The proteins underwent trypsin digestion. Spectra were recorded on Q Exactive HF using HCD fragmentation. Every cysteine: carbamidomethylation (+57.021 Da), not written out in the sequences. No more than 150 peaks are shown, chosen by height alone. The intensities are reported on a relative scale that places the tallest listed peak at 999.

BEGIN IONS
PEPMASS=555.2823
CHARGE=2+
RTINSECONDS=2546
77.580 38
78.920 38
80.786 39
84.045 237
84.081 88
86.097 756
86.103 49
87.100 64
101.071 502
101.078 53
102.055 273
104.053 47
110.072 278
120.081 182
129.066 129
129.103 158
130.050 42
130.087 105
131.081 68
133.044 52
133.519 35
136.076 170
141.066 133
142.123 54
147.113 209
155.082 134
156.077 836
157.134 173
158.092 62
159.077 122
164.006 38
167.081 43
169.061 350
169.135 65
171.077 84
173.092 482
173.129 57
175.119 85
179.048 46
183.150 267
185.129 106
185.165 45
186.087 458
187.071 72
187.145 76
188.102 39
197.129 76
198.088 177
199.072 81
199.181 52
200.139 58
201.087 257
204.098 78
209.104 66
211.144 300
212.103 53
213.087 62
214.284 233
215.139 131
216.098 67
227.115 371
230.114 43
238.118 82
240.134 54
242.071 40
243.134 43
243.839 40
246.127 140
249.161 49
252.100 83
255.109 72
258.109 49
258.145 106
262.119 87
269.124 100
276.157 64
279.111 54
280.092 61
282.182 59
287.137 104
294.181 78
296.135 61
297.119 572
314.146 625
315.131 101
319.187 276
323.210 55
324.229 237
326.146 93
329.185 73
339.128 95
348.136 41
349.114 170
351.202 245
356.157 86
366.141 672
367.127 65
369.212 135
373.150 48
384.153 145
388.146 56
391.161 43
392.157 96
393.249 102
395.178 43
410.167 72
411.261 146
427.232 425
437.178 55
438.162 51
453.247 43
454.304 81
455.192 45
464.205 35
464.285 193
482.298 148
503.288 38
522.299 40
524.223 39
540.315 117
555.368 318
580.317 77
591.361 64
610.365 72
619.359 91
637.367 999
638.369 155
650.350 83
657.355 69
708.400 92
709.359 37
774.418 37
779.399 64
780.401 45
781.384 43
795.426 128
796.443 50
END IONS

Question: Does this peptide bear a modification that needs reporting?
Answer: None to report.

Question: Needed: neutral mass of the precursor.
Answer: From (m/z − 1.00728) × 2 we get 1108.550 Da.

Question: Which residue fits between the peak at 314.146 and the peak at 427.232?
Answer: A residue mass of 113.084, that of leucine or isoleucine (L/I), matches the observed gap of 113.086.

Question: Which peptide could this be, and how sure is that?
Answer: EGQSAPLLSAH
Match probability: 99%

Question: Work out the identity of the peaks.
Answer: [(637.367, "y6"), (156.077, "y1"), (86.097, "immonium L/I"), (314.146, "y3"), (297.119, "b3-H2O"), (101.071, "immonium Q"), (186.087, "int. GQ"), (427.232, "y4"), (227.115, "y2"), (169.061, "b2-H2O"), (211.144, "int. PL"), (110.072, "immonium H"), (319.187, "y6^2"), (102.055, "a1"), (183.150, "int. PL-CO"), (324.229, "int. PLL"), (84.045, "immonium E-H2O"), (198.088, "int. QS-H2O"), (638.369, "y6 13C"), (482.298, "int. PLLSA"), (411.261, "int. PLLS"), (384.153, "b4-H2O"), (369.212, "int. SAPL"), (159.077, "a2"), (540.315, "y5"), (287.137, "a3"), (315.131, "b3"), (708.400, "y7"), (619.359, "y6-H2O"), (187.071, "b2"), (216.098, "int. QS"), (209.104, "y2-H2O"), (87.100, "immonium L/I 13C"), (779.399, "b8-NH3"), (158.092, "int. GQ-CO"), (296.135, "y3-H2O"), (282.182, "int. APL"), (780.401, "b8-NH3 13C"), (455.192, "b5-H2O"), (453.247, "y9-H2O^2"), (522.299, "y5-H2O"), (188.102, "int. QS-CO")]

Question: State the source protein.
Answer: BBSome complex member BBS1 (Bbs1, Q3V3N7, Mus musculus), residues 571 to 581.

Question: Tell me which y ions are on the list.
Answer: y1, y2, y3, y4, y5, y6 and y7.

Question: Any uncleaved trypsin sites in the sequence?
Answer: No missed sites.

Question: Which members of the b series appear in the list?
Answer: b2 and b3.